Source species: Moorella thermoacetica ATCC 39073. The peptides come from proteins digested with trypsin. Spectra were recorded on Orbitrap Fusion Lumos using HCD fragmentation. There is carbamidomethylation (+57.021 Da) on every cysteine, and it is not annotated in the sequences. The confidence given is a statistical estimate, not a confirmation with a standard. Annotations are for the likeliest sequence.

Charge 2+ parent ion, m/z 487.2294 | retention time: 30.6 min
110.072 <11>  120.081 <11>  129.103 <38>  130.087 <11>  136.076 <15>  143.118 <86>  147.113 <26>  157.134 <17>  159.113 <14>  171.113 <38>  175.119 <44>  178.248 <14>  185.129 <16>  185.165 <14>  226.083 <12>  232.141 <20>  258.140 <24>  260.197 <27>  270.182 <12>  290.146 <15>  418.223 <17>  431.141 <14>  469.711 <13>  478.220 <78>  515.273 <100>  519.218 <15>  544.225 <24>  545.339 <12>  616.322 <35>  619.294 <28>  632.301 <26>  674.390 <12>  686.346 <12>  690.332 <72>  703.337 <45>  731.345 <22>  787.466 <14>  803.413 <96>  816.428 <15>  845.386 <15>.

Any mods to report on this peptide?
No.

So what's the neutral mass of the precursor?
A neutral mass of 972.444 Da follows from (m/z − 1.00728) × 2.

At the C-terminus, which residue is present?
Arginine [R].

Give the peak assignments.
y1 175.119
y2 232.141
y3 418.223
y4 515.273
y4^2 258.140
y5 616.322
y6 731.345
y7 845.386
b2-NH3 226.083
precursor-H2O^2 478.220

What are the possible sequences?
  QNDTPWGR (confidence 0.99)
Further peaks fit a co-eluting peptide: GVIAINDDR/2 at m/z 486.76, with b3 270.182, y2 290.146, y4 519.218, y5 632.301, y6 703.337